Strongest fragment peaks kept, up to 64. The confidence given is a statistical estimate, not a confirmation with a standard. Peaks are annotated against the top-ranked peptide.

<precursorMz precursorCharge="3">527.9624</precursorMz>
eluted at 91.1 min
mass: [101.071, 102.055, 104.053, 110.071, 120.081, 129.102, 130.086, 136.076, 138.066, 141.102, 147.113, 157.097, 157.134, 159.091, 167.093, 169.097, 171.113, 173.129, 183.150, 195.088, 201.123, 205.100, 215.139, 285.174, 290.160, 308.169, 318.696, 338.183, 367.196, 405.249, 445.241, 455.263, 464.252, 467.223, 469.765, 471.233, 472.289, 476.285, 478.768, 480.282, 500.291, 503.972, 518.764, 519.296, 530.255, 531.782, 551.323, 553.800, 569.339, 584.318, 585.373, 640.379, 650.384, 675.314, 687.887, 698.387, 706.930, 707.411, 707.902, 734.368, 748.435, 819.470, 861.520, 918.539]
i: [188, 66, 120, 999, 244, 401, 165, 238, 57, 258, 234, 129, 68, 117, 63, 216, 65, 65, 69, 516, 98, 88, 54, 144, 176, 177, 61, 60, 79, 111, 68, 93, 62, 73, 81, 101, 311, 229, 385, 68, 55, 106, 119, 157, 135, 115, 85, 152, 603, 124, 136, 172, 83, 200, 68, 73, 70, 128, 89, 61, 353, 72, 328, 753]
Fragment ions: 101.071: imm Q, 141.102: a(2), 169.097: b(2), 201.123: y(2)-18, 285.174: y(5)(2+), 405.249: internal PPPI, 455.263: y(4)-17, 467.223: internal PPGSQ, 472.289: y(4), 476.285: b(5), 551.323: y(5)-18, 553.800: y(11)(2+), 569.339: y(5), 640.379: y(6), 698.387: y(14)-18(2+)
What it could be:
1. APPPIPPGSQAPPRIS 90%
Mods: none | Molecular formula: C72H116N20O20 | Monoisotopic mass: 1580.8675 Da | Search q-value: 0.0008 | From protein: Disks large-associated protein 3 (DLGAP3, O95886) | Protein positions: 540-555 | Organism: Homo sapiens | Neutral mass: 1580.865 Da

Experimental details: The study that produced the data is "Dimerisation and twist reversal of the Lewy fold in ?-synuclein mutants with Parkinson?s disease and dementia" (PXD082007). Origin (species): Homo sapiens. Sample conditions: material: brain; extract: sarkosyl-insoluble fraction; method: label-free LC-MS/MS, Q Exactive Plus. Proteins were digested with trypsin. Fragmentation by HCD.